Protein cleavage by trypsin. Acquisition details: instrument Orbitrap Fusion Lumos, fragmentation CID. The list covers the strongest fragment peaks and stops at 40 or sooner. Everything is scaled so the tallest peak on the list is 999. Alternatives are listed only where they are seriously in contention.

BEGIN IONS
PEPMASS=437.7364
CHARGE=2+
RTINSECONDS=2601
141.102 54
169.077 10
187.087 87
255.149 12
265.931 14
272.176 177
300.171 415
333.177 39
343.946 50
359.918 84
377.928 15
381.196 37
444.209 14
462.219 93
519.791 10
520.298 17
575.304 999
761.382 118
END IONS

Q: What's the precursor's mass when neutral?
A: Neutral mass: 873.458 Da; formula: (m/z − 1.00728) × 2.

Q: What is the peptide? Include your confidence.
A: {"LWLEGEK": "confident, 98%"}

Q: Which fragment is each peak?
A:
mz,ion
333.177,y3
462.219,y4
575.304,y5
761.382,y6
381.196,y6 2+
300.171,b2
444.209,y4-H2O
272.176,a2

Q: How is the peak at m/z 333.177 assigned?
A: For m/z 333.177, the assignment is y3: the last 3 residues (GEK), charge 1+.

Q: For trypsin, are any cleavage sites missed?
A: Zero missed sites.